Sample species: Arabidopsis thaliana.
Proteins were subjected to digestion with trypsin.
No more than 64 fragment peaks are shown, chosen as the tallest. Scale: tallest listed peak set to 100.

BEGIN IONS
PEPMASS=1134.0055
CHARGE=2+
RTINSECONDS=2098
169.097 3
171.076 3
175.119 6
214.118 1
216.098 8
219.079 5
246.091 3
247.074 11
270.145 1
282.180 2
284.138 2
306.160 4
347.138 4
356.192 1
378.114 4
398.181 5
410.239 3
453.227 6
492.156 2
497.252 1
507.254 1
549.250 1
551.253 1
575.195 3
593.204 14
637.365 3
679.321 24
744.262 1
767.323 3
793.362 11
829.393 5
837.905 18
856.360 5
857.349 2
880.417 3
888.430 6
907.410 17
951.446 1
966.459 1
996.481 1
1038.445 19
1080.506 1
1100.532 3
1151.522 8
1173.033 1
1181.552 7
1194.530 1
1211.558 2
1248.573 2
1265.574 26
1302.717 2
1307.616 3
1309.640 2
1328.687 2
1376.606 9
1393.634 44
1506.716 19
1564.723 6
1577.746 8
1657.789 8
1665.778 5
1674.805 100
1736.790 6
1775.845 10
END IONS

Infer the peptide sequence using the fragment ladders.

Charge 2+ and m/z 1134.0055 put the neutral mass of the precursor at 2265.996 Da.

y ladder, read from the C-terminal end, beginning with water plus a proton (19.018):
y1 175.119: +156.101 = R
y2 306.160: +131.041 = M
y3 453.227: +147.067 = F
y5 679.321: +226.094 = a gap, perhaps E + P
y6 793.362: +114.041 = N
y7 907.410: +114.048 = N
y8 1038.445: +131.035 = M
y9 1151.522: +113.077 = L/I
y10 1265.574: +114.052 = N
y11 1393.634: +128.060 = Q
y12 1506.716: +113.082 = L/I
y13 1577.746: +71.030 = A
y14 1674.805: +97.059 = P
y15 1775.845: +101.040 = T
Subtracting the last y ion from MH+: 491.16 = an unread stretch

b ladder as read from the N-terminus, with a proton (1.007) as the base:
b2 247.074: +246.067 = a gap, perhaps D + M
b3 378.114: +131.040 = M
b4 492.156: +114.042 = N
b5 593.204: +101.048 = T

That gives <gap 246.067>MNTPALQNLMNN<gap 226.094>FMR; these steps do not settle the rest. Each L may be isoleucine.

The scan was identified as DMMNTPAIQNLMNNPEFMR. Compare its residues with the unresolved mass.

246.067 Da is DM, whose residues add up to 246.067.
226.094 Da is PE, whose residues add up to 226.095.
Its calculated mass is 2266.000 Da, and the precursor gives 2265.996.

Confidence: 99%
Peak assignments:
- y(14), 1674.805
- y(11), 1393.634
- y(10), 1265.574
- y(5), 679.321
- y(8), 1038.445
- y(12), 1506.716
- y(14) 2+, 837.905
- y(7), 907.410
- b(5), 593.204
- y(6), 793.362
- b(2), 247.074
- y(15), 1775.845
- y(11)-NH3, 1376.606
- y(9), 1151.522
- int. NT, 216.098
- y(14)-NH3, 1657.789
- y(13), 1577.746
- y(1), 175.119
- y(3), 453.227
- y(15) 2+, 888.430
- b(8)-H2O, 856.360
- a(2), 219.079
- y(14)-NH3 2+, 829.393
- b(3), 378.114
- int. MNT, 347.138
- y(2), 306.160
- b(5)-H2O, 575.195
- int. PA, 169.097
- int. MN, 246.091
- int. PAIQNL, 637.365
- int. PAIQ, 410.239
- int. PAI, 282.180
- b(4), 492.156
- b(8)-NH3, 857.349
- b(11)-H2O, 1211.558
- int. TPA, 270.145
- int. IQN, 356.192
- b(7)-NH3, 744.262